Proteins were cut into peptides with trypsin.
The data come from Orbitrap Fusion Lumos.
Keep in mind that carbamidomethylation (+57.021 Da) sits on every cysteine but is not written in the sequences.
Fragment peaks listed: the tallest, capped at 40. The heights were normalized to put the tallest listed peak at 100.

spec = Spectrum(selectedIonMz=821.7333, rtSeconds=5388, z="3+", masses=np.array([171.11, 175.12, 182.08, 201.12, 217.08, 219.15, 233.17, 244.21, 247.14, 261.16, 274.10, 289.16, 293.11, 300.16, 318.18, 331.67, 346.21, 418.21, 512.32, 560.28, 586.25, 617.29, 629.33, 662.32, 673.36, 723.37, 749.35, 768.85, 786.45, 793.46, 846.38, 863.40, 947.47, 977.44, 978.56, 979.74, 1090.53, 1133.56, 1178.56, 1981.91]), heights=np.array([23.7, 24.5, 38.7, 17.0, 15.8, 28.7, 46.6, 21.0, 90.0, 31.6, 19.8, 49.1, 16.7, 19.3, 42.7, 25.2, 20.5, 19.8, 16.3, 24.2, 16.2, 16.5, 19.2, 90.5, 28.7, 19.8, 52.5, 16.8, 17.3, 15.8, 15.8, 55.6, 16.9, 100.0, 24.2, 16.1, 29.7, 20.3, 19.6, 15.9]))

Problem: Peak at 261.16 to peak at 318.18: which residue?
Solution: The distance between the peaks is 57.02, which fits the residue mass of glycine (G), 57.02.

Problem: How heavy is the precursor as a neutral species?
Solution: 2462.178 Da, the result of (m/z minus 1.00728) times 3.

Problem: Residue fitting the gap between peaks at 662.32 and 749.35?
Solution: The interval measures 87.03 and matches serine (S), residue mass 87.03.

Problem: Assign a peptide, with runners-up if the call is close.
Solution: IFGLEYLSEFSSLNNSPFENR
Probability correct: 0.99
Next best: -

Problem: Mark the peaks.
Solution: 977.44 = y8, 662.32 = y5, 863.40 = y7, 749.35 = y6, 289.16 = y2, 233.17 = a2, 318.18 = b3, 261.16 = b2, 1090.53 = y9, 331.67 = y5^2+, 175.12 = y1, 171.11 = internal-GL, 418.21 = y3, 723.37 = b6, 300.16 = internal-GLE, 201.12 = internal-LS, 293.11 = internal-EY, 846.38 = y7-NH3, 217.08 = internal-SE

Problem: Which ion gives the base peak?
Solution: The peak at m/z 977.44 is y8: the last 8 residues (NNSPFENR), charge 1+.